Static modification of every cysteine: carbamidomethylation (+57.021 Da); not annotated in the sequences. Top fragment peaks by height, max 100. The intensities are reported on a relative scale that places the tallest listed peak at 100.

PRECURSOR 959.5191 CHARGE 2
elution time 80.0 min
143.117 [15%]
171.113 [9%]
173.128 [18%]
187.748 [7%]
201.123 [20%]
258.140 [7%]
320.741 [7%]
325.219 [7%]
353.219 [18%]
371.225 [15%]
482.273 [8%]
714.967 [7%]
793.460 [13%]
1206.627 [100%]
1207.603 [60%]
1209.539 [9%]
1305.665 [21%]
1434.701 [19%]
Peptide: SLIGIEVPNSDIATVSFR
Est. probability: 90%
Observed mass: 1917.024 Da; Residues whose order the peaks leave open: S1-L2, I3-G4, P8-D11, I12-R18
Fragment assignments: 143.117 internal-IG-CO | 171.113 internal-IG | 173.128 a2 | 201.123 b2 | 353.219 b4-H2O | 371.225 b4 | 793.460 y7 | 1206.627 y11 | 1305.665 y12 | 1434.701 y13

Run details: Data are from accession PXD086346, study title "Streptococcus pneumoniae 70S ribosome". organism=Streptococcus pneumoniae TIGR4. Experimental condition: strain: TIGR4; material: purified 70S ribosome; genotype: wild type; extract: in-gel trypsin digest, three gel slices. Proteins were subjected to digestion with trypsin. Measured on Q Exactive HF.